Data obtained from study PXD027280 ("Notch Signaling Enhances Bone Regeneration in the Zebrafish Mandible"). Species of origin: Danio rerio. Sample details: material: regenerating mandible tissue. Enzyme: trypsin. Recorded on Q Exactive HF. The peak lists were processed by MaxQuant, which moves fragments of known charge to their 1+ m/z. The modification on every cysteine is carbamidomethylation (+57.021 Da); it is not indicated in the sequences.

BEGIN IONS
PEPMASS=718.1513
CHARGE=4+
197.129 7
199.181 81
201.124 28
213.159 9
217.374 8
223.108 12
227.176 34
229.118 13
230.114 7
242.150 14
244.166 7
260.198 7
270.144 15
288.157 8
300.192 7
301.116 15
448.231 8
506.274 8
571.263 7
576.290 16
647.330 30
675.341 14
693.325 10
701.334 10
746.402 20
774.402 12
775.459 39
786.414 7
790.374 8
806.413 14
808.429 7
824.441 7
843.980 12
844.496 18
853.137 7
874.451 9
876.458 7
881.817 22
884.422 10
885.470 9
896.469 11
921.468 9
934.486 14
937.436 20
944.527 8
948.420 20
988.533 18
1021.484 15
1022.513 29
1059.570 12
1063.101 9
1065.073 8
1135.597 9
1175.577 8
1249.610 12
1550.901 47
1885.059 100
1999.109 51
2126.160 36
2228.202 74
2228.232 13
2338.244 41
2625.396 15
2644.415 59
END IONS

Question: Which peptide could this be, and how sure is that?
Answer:
1. LLSSLQTQNPTHPRPVLIQVAQLCR: 99%

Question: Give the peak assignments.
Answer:
- 197.129: internal PV
- 199.181: a2
- 201.124: internal LS
- 213.159: internal VL
- 227.176: b2
- 230.114: internal QT
- 242.150: internal LQ
- 270.144: internal LSS-H2O
- 288.157: internal LSS
- 448.231: y3
- 576.290: y4
- 647.330: y5
- 746.402: y6
- 775.459: y13²⁺
- 843.980: y14²⁺
- 874.451: y7
- 881.817: y23³⁺
- 885.470: b16²⁺
- 1885.059: y16
- 1999.109: y17
- 2228.202: y19
- 2338.244: y20-H2O
- 2625.396: y23-H2O

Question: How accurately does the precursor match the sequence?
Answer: That is an error of +0.2 ppm, since the calculated m/z is 718.1512.

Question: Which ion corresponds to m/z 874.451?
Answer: The signal at m/z 874.451 is annotated y7: the last 7 residues (QVAQLCR), charge 1+.

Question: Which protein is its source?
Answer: Signal recognition particle subunit SRP72 (srp72, A0AC58H971), residues 323 to 347.

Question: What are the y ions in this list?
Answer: y3, y4, y5, y6, y7, y13, y14, y16, y17, y19 and y23.